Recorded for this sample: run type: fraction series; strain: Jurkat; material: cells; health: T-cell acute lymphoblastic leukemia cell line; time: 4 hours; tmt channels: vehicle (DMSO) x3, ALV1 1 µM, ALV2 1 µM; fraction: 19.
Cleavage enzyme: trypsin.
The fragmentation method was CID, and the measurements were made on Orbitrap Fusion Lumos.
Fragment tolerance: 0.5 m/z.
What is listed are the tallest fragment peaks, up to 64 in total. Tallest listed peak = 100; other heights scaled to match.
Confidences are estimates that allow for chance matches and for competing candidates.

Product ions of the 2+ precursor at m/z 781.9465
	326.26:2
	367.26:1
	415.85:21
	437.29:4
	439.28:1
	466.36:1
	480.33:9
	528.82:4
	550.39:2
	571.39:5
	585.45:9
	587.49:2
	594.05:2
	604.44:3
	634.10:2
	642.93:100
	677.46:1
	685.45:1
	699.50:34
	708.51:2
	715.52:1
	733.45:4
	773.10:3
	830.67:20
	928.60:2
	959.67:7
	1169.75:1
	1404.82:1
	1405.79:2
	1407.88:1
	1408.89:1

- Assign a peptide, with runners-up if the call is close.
  [TMT6plex]-K[TMT6plex]QDEPIDLF
Confidence in the match: 99%
Lower-ranked matches: nothing close

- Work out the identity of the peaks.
  y7-H2O++ or b3++ 415.85
b4++ 480.33
b5++ 528.82
b6++ 585.45
b1 587.49
y5 604.44
b7++ 642.93
b8++ 699.50
y6 733.45
p-H2O++ 773.10
b3 830.67
b4 959.67
b6 1169.75

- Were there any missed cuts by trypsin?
  Yes, 1: after K1.